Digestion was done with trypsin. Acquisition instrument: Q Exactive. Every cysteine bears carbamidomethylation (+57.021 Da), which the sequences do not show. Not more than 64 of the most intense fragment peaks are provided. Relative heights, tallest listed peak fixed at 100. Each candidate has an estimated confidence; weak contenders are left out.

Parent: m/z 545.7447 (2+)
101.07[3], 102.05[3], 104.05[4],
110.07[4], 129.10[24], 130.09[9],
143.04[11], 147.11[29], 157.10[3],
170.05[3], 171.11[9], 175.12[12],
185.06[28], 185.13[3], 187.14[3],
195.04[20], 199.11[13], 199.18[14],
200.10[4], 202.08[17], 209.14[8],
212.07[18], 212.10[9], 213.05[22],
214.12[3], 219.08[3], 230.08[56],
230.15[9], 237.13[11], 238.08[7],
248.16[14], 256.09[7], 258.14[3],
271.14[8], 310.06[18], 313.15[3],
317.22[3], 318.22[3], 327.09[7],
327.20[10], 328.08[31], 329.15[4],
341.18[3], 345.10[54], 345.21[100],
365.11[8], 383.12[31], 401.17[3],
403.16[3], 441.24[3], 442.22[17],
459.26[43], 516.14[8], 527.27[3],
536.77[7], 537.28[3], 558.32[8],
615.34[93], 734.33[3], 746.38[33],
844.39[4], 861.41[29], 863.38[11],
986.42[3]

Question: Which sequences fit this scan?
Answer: DNDMGVNPTK
Assignment confidence: very high, 99%
Other possibilities: none found

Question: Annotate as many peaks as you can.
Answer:
m/z 104.05: immonium M
m/z 129.10: y1-H2O
m/z 130.09: y1-NH3
m/z 147.11: y1
m/z 157.10: int. GV
m/z 171.11: int. PT-CO
m/z 199.11: int. PT
m/z 202.08: a2
m/z 212.07: b2-H2O
m/z 212.10: int. NP
m/z 213.05: b2-NH3
m/z 214.12: int. VN
m/z 230.08: b2
m/z 230.15: y2-H2O
m/z 248.16: y2
m/z 271.14: int. GVN
m/z 313.15: int. NPT
m/z 327.09: b3-H2O
m/z 327.20: y3-H2O
m/z 328.08: b3-NH3
m/z 345.10: b3
m/z 345.21: y3
m/z 403.16: int. DMGV
m/z 441.24: y4-H2O
m/z 442.22: y4-NH3
m/z 459.26: y4
m/z 516.14: b5-NH3
m/z 558.32: y5
m/z 615.34: y6
m/z 746.38: y7
m/z 844.39: y8-NH3
m/z 861.41: y8

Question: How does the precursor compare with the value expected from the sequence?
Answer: Referenced to the computed m/z of 545.7453, the error is -1.1 ppm.

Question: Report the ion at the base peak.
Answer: For m/z 345.21, the assignment is y3: the last 3 residues (PTK), charge 1+.

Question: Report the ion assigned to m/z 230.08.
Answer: Identity of m/z 230.08: b2 - the first 2 residues (DN), charge 1+.